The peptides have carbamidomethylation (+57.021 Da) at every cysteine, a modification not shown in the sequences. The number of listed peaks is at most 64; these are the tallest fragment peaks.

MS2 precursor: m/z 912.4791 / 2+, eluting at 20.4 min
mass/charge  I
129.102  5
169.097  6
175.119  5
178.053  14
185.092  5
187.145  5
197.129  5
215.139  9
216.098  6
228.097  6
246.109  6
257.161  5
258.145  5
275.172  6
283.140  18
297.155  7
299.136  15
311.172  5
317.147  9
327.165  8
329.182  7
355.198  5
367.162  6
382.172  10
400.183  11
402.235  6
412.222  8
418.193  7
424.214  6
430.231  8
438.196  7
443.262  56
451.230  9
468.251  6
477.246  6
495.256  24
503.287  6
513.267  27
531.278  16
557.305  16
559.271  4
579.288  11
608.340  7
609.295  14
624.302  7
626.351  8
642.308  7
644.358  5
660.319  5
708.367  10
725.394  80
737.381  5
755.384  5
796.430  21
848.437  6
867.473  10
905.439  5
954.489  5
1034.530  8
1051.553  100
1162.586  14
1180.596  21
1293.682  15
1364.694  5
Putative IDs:
- LTTGSAIEPSAAPANPAQK, 99%
Elemental formula: C78H130N22O28 | Monoisotopic mass: 1822.9425 Da | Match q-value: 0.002 | Precursor neutral mass: 1822.944 Da | Stretches of unproven order: L1-T2, T3-A6, P9-S10, P13-A14, P16-A17, Q18-K19
Fragment ions: 275.17 (y2), 443.26 (y4), 557.31 (y5), 725.39 (y7), 796.43 (y8), 867.47 (y9), 1051.55 (y11), 1180.60 (y12), 1293.68 (y13), 215.14 (b2), 531.28 (b6), 644.36 (b7), 129.10 (y1-H2O), 257.16 (y2-H2O), 258.15 (y2-NH3), 329.18 (y3-NH3), 708.37 (y7-NH3), 1034.53 (y11-NH3), 1162.59 (y12-H2O), 197.13 (b2-H2O), 355.20 (b4-H2O), 513.27 (b6-H2O), 626.35 (b7-H2O), 187.15 (a2), 169.10 (int. AP), 185.09 (int. PS), 216.10 (int. GSA), 228.10 (int. TGS-H2O), 246.11 (int. TGS), 283.14 (int. PAN), 297.16 (int. PAQ), 311.17 (int. AAPA), 317.15 (int. TGSA), 327.17 (int. PSAA), 451.23 (int. PANPA), 495.26 (int. PSAAPA), 579.29 (int. PANPAQ)

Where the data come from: Source species: Methylomonas sp. Sample conditions: strain: DH-1; material: cells; medium: nitrate mineral salts medium with 20% methane. Digestion protease: trypsin. Fragment spectra were generated by HCD and measured on Q Exactive Plus.